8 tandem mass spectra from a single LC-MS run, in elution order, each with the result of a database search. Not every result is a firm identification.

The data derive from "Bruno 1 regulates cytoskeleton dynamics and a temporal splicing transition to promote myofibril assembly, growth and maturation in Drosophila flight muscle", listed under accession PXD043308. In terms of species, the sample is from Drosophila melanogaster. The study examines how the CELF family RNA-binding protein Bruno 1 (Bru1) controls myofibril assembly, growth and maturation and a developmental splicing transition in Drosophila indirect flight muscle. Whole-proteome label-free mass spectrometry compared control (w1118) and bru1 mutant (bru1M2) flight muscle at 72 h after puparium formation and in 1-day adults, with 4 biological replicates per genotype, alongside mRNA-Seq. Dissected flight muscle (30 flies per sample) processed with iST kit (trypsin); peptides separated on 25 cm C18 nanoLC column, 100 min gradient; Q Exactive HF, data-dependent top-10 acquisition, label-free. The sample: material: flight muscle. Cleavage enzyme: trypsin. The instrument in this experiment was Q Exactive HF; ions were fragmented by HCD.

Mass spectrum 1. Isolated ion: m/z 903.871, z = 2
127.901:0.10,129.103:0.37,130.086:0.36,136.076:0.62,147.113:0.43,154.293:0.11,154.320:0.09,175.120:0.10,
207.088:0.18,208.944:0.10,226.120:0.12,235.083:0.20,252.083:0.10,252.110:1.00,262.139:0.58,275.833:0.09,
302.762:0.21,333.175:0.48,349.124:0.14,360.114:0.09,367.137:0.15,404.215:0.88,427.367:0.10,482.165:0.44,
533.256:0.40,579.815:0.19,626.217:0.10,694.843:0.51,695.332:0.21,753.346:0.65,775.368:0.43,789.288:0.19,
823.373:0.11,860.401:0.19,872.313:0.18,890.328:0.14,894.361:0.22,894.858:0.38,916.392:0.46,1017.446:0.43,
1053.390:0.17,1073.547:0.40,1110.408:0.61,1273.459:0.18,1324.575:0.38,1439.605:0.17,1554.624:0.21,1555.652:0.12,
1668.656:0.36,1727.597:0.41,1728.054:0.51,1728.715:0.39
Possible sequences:
1) HNDDGSYTYGYEAADK via the M+1 peak (confidence 0.99)
Bonds covered: 14 of 15; Protein: Cuticular protein 97Eb (Cpr97Eb, Q9VB81)
Assignments:
127.901:0.10 none,129.103:0.37 y1-H2O,130.086:0.36 y1-NH3,136.076:0.62 imm(Y),147.113:0.43 y1,154.293:0.11 none,154.320:0.09 none,175.120:0.10 none,
207.088:0.18 none,208.944:0.10 none,226.120:0.12 none,235.083:0.20 b2-NH3,252.083:0.10 none,252.110:1.00 b2,262.139:0.58 y2,275.833:0.09 none,
302.762:0.21 none,333.175:0.48 y3,349.124:0.14 b3-H2O,360.114:0.09 none,367.137:0.15 b3,404.215:0.88 y4,427.367:0.10 none,482.165:0.44 b4,
533.256:0.40 y5,579.815:0.19 none,626.217:0.10 b6,694.843:0.51 none,695.332:0.21 none,753.346:0.65 y7,775.368:0.43 none,789.288:0.19 b7,
823.373:0.11 none,860.401:0.19 none,872.313:0.18 b8-H2O,890.328:0.14 b8,894.361:0.22 parent-H2O++,894.858:0.38 parent-NH3++,916.392:0.46 y8,1017.446:0.43 y9,
1053.390:0.17 b9,1073.547:0.40 none,1110.408:0.61 b10,1273.459:0.18 b11,1324.575:0.38 y12,1439.605:0.17 y13,1554.624:0.21 y14,1555.652:0.12 none,
1668.656:0.36 y15,1727.597:0.41 none,1728.054:0.51 none,1728.715:0.39 none

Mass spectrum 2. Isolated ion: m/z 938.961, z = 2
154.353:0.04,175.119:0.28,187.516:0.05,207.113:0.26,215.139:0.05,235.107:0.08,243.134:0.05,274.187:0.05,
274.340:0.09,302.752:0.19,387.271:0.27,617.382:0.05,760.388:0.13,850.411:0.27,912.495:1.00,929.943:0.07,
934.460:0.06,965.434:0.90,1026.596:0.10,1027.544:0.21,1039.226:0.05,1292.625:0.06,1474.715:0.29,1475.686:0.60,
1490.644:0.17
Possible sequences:
1) VLYSHLDDPANQDIVR with a sodium ion in place of a proton (+21.982 Da) (unlocalised) (confidence 0.40)
Assignments:
154.353:0.04 none,175.119:0.28 y1,187.516:0.05 none,207.113:0.26 none,215.139:0.05 none,235.107:0.08 none,243.134:0.05 none,274.187:0.05 y2,
274.340:0.09 none,302.752:0.19 none,387.271:0.27 y3,617.382:0.05 none,760.388:0.13 none,850.411:0.27 b7,912.495:1.00 y8,929.943:0.07 none,
934.460:0.06 none,965.434:0.90 b8,1026.596:0.10 none,1027.544:0.21 none,1039.226:0.05 none,1292.625:0.06 none,1474.715:0.29 none,1475.686:0.60 none,
1490.644:0.17 b13

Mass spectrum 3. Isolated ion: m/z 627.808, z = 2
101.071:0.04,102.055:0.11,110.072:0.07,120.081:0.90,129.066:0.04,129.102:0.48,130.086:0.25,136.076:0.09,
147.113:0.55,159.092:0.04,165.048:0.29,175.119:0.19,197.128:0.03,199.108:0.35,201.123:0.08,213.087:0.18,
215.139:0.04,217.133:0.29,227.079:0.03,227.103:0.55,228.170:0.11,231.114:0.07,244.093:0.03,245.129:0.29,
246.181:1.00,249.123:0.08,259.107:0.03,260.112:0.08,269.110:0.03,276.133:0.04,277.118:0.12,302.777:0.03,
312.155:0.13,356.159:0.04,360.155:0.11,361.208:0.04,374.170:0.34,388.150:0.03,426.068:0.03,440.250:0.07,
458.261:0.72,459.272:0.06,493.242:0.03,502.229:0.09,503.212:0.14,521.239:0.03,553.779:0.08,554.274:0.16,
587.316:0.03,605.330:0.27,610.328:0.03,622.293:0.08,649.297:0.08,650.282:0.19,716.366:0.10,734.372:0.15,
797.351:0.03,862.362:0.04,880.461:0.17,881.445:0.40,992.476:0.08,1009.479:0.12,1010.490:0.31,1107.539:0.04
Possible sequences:
1) FPEFQ[+0.9840]FPDVK (confidence 0.99)
Bonds covered: 9 of 9; Protein: ATP synthase-coupling factor 6, mitochondrial (ATPsynCF6, Q24407)
Assignments:
101.071:0.04 none,102.055:0.11 imm(E),110.072:0.07 none,120.081:0.90 imm(F),129.066:0.04 none,129.102:0.48 y1-H2O,130.086:0.25 y1-NH3,136.076:0.09 none,
147.113:0.55 y1,159.092:0.04 none,165.048:0.29 none,175.119:0.19 none,197.128:0.03 none,199.108:0.35 PE-CO internal,201.123:0.08 none,213.087:0.18 PD internal,
215.139:0.04 none,217.133:0.29 a2,227.079:0.03 none,227.103:0.55 PE internal,228.170:0.11 y2-H2O,231.114:0.07 none,244.093:0.03 none,245.129:0.29 b2,
246.181:1.00 y2,249.123:0.08 EF-CO internal,259.107:0.03 EF-H2O internal,260.112:0.08 none,269.110:0.03 none,276.133:0.04 none,277.118:0.12 EF internal,302.777:0.03 none,
312.155:0.13 PDV internal,356.159:0.04 b3-H2O,360.155:0.11 FPD internal,361.208:0.04 y3,374.170:0.34 b3,388.150:0.03 none,426.068:0.03 none,440.250:0.07 y4-H2O,
458.261:0.72 y4,459.272:0.06 none,493.242:0.03 a4,502.229:0.09 none,503.212:0.14 PEFQ[+0.9840] internal,521.239:0.03 b4,553.779:0.08 none,554.274:0.16 y9++,
587.316:0.03 y5-H2O,605.330:0.27 y5,610.328:0.03 none,622.293:0.08 none,649.297:0.08 none,650.282:0.19 b5,716.366:0.10 y6-H2O,734.372:0.15 y6,
797.351:0.03 b6,862.362:0.04 none,880.461:0.17 none,881.445:0.40 y7,992.476:0.08 y8-H2O,1009.479:0.12 none,1010.490:0.31 y8,1107.539:0.04 y9

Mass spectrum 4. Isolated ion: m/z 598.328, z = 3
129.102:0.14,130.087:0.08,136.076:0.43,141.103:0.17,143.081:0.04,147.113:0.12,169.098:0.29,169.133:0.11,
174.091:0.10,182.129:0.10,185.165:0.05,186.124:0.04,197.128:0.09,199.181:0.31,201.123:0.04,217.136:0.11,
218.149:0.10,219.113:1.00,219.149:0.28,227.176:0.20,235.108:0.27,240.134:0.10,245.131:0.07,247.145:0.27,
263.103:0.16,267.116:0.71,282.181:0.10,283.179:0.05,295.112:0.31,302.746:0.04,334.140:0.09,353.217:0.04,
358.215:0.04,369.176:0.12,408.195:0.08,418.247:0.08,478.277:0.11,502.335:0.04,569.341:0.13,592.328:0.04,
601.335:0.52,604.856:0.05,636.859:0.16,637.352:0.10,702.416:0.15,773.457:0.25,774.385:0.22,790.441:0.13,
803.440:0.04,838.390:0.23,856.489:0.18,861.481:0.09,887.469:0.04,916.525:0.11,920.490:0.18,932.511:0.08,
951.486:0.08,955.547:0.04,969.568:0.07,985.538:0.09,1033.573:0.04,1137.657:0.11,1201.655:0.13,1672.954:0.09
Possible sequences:
1) YMILAPAIM[+15.9949]AAEK[+57.0215]VAK (confidence 0.75)
Assignments:
129.102:0.14 y1-H2O,130.087:0.08 y1-NH3,136.076:0.43 imm(Y),141.103:0.17 none,143.081:0.04 none,147.113:0.12 y1,169.098:0.29 none,169.133:0.11 none,
174.091:0.10 none,182.129:0.10 none,185.165:0.05 none,186.124:0.04 none,197.128:0.09 none,199.181:0.31 none,201.123:0.04 y2-NH3,217.136:0.11 none,
218.149:0.10 y2,219.113:1.00 none,219.149:0.28 none,227.176:0.20 none,235.108:0.27 none,240.134:0.10 APA internal,245.131:0.07 none,247.145:0.27 none,
263.103:0.16 none,267.116:0.71 a2,282.181:0.10 LAP internal,283.179:0.05 none,295.112:0.31 b2,302.746:0.04 none,334.140:0.09 none,353.217:0.04 LAPA internal,
358.215:0.04 MIL internal,369.176:0.12 none,408.195:0.08 b3,418.247:0.08 none,478.277:0.11 none,502.335:0.04 y4,569.341:0.13 none,592.328:0.04 none,
601.335:0.52 y11++,604.856:0.05 y12-CH4SO++,636.859:0.16 y12++,637.352:0.10 none,702.416:0.15 y6,773.457:0.25 y7,774.385:0.22 none,790.441:0.13 none,
803.440:0.04 none,838.390:0.23 none,856.489:0.18 y8-CH4SO,861.481:0.09 none,887.469:0.04 none,916.525:0.11 none,920.490:0.18 y8,932.511:0.08 none,
951.486:0.08 none,955.547:0.04 none,969.568:0.07 y9-CH4SO,985.538:0.09 none,1033.573:0.04 y9,1137.657:0.11 y11-CH4SO,1201.655:0.13 y11,1672.954:0.09 none

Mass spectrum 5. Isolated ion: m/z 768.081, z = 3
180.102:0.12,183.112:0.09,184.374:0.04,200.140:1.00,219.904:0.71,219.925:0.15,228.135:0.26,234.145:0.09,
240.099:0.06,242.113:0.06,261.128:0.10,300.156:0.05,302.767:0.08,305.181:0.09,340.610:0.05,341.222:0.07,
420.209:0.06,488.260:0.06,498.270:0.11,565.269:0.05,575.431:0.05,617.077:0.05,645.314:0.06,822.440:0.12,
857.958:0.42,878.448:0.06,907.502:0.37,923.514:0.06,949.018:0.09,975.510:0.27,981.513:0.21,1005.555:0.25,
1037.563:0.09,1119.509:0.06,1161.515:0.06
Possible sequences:
1) NILM[+15.9949]VANEVGRLPPTFLDASK via the M+1 peak (confidence 0.99)
Bonds covered: 10 of 20; Protein: ATP synthase subunit gamma, mitochondrial (ATPsyngamma, O01666)
Assignments:
180.102:0.12 none,183.112:0.09 none,184.374:0.04 none,200.140:1.00 a2,219.904:0.71 none,219.925:0.15 none,228.135:0.26 b2,234.145:0.09 y2,
240.099:0.06 none,242.113:0.06 none,261.128:0.10 LM[+15.9949] internal,300.156:0.05 LDA internal,302.767:0.08 none,305.181:0.09 y3,340.610:0.05 none,341.222:0.07 b3,
420.209:0.06 y4,488.260:0.06 b4,498.270:0.11 none,565.269:0.05 none,575.431:0.05 none,617.077:0.05 none,645.314:0.06 none,822.440:0.12 y15++,
857.958:0.42 y16++,878.448:0.06 y8,907.502:0.37 y17++,923.514:0.06 none,949.018:0.09 none,975.510:0.27 y9,981.513:0.21 none,1005.555:0.25 y19-CH4SO++,
1037.563:0.09 y19++,1119.509:0.06 none,1161.515:0.06 none

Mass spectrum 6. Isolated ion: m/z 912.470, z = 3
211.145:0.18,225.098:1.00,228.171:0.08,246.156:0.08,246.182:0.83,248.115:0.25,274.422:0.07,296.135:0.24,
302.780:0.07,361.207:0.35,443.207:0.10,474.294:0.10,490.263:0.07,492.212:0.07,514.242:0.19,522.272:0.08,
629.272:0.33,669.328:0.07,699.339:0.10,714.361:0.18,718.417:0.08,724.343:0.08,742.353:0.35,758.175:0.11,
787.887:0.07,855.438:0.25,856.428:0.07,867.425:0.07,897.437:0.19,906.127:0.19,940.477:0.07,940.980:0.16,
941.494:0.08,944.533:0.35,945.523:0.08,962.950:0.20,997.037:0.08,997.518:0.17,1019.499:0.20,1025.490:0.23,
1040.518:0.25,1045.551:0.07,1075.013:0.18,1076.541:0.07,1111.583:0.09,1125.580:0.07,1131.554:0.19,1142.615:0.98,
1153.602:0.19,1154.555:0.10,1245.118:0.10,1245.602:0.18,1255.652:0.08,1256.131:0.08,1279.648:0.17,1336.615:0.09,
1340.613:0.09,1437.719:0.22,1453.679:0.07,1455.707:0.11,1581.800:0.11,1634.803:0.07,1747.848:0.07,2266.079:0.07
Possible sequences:
1) HSAFADILGQLGSGTHPTPEMLIDVK via the M+1 peak (confidence 0.99)
Bonds covered: 17 of 25
Assignments:
211.145:0.18 none,225.098:1.00 b2,228.171:0.08 y2-H2O,246.156:0.08 none,246.182:0.83 y2,248.115:0.25 none,274.422:0.07 none,296.135:0.24 b3,
302.780:0.07 none,361.207:0.35 y3,443.207:0.10 b4,474.294:0.10 y4,490.263:0.07 none,492.212:0.07 none,514.242:0.19 b5,522.272:0.08 none,
629.272:0.33 b6,669.328:0.07 b14-NH3++,699.339:0.10 PEMLID internal,714.361:0.18 a7,718.417:0.08 y6,724.343:0.08 b7-H2O,742.353:0.35 b7,758.175:0.11 none,
787.887:0.07 b16-H2O++,855.438:0.25 b8,856.428:0.07 none,867.425:0.07 none,897.437:0.19 none,906.127:0.19 parent-H2O+++,940.477:0.07 y18++,940.980:0.16 y18++ isotope,
941.494:0.08 none,944.533:0.35 none,945.523:0.08 none,962.950:0.20 none,997.037:0.08 y19++,997.518:0.17 none,1019.499:0.20 none,1025.490:0.23 none,
1040.518:0.25 b10,1045.551:0.07 y9,1075.013:0.18 none,1076.541:0.07 none,1111.583:0.09 none,1125.580:0.07 y10-NH3,1131.554:0.19 none,1142.615:0.98 y10,
1153.602:0.19 b11,1154.555:0.10 none,1245.118:0.10 b24++,1245.602:0.18 none,1255.652:0.08 y24++,1256.131:0.08 none,1279.648:0.17 none,1336.615:0.09 none,
1340.613:0.09 none,1437.719:0.22 y13,1453.679:0.07 none,1455.707:0.11 b15,1581.800:0.11 y15,1634.803:0.07 none,1747.848:0.07 none,2266.079:0.07 none

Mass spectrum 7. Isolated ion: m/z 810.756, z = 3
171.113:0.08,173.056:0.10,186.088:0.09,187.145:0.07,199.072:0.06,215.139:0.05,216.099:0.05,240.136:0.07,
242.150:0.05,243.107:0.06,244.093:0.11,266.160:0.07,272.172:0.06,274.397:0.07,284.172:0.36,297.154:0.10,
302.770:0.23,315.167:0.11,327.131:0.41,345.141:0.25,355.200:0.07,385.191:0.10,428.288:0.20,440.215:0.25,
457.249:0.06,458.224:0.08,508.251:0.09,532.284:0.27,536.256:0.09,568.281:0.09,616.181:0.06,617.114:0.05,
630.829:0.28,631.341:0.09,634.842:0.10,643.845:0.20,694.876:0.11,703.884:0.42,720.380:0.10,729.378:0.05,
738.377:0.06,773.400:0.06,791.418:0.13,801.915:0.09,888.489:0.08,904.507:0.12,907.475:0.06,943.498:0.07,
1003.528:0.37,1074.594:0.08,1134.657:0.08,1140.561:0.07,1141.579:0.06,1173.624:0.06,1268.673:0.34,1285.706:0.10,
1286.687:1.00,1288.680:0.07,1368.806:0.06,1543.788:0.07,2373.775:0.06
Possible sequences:
1) DGATLQMGIGSIPDAVLAALHN[+0.9840]HK (confidence 0.90)
Bonds covered: 10 of 23; Protein: GM14349p (anon-WO0153538.36, Q9VAC1)
Assignments:
171.113:0.08 GI internal,173.056:0.10 b2,186.088:0.09 none,187.145:0.07 TL-CO internal,199.072:0.06 none,215.139:0.05 TL internal,216.099:0.05 a3,240.136:0.07 none,
242.150:0.05 LQ internal,243.107:0.06 none,244.093:0.11 b3,266.160:0.07 y2-H2O,272.172:0.06 none,274.397:0.07 none,284.172:0.36 y2,297.154:0.10 none,
302.770:0.23 none,315.167:0.11 GIGS internal,327.131:0.41 b4-H2O,345.141:0.25 b4,355.200:0.07 GSIP internal,385.191:0.10 none,428.288:0.20 none,440.215:0.25 b5-H2O,
457.249:0.06 none,458.224:0.08 b5,508.251:0.09 none,532.284:0.27 none,536.256:0.09 y4,568.281:0.09 none,616.181:0.06 none,617.114:0.05 none,
630.829:0.28 none,631.341:0.09 none,634.842:0.10 y12-H2O++,643.845:0.20 y12++,694.876:0.11 none,703.884:0.42 none,720.380:0.10 y6,729.378:0.05 none,
738.377:0.06 none,773.400:0.06 none,791.418:0.13 y7,801.915:0.09 none,888.489:0.08 none,904.507:0.12 y8,907.475:0.06 none,943.498:0.07 none,
1003.528:0.37 none,1074.594:0.08 none,1134.657:0.08 none,1140.561:0.07 none,1141.579:0.06 none,1173.624:0.06 none,1268.673:0.34 y12-H2O,1285.706:0.10 none,
1286.687:1.00 y12,1288.680:0.07 none,1368.806:0.06 none,1543.788:0.07 none,2373.775:0.06 none

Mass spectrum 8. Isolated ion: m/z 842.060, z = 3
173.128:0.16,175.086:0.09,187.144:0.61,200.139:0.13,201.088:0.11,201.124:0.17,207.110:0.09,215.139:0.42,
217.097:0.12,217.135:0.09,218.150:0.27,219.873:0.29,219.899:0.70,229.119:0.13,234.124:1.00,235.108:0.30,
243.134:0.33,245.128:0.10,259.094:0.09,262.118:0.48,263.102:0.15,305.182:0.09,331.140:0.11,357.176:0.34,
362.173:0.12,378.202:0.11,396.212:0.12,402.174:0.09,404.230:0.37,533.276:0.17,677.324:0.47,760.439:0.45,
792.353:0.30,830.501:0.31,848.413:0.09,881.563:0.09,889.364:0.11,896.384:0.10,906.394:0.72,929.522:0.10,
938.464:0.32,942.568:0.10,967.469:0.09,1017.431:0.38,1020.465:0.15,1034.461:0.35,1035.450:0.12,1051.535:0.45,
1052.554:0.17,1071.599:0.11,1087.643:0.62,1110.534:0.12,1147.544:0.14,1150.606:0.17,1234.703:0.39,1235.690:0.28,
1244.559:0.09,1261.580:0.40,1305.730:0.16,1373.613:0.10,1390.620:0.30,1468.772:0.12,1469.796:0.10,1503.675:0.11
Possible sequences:
1) NFSADSVEGILENLQNDGSEWAK via the M+1 peak (confidence 0.99)
Bonds covered: 12 of 22; Protein: 3-hydroxyisobutyryl-CoA hydrolase, mitochondrial (Hibch, Q86BP1)
Assignments:
173.128:0.16 none,175.086:0.09 none,187.144:0.61 none,200.139:0.13 y2-H2O,201.088:0.11 none,201.124:0.17 y2-NH3,207.110:0.09 none,215.139:0.42 LE-CO internal,
217.097:0.12 FS-H2O internal,217.135:0.09 none,218.150:0.27 y2,219.873:0.29 none,219.899:0.70 none,229.119:0.13 VE internal,234.124:1.00 a2,235.108:0.30 FS internal,
243.134:0.33 LE internal,245.128:0.10 none,259.094:0.09 none,262.118:0.48 b2,263.102:0.15 none,305.182:0.09 none,331.140:0.11 b3-H2O,357.176:0.34 LEN internal,
362.173:0.12 none,378.202:0.11 none,396.212:0.12 none,402.174:0.09 b4-H2O,404.230:0.37 y3,533.276:0.17 y4,677.324:0.47 y6,760.439:0.45 none,
792.353:0.30 y7,830.501:0.31 none,848.413:0.09 none,881.563:0.09 none,889.364:0.11 b9-H2O,896.384:0.10 none,906.394:0.72 y8,929.522:0.10 none,
938.464:0.32 none,942.568:0.10 none,967.469:0.09 none,1017.431:0.38 y9-NH3,1020.465:0.15 b10,1034.461:0.35 y9,1035.450:0.12 none,1051.535:0.45 none,
1052.554:0.17 none,1071.599:0.11 none,1087.643:0.62 none,1110.534:0.12 none,1147.544:0.14 y10,1150.606:0.17 none,1234.703:0.39 none,1235.690:0.28 none,
1244.559:0.09 none,1261.580:0.40 y11,1305.730:0.16 none,1373.613:0.10 y12-NH3,1390.620:0.30 y12,1468.772:0.12 none,1469.796:0.10 none,1503.675:0.11 none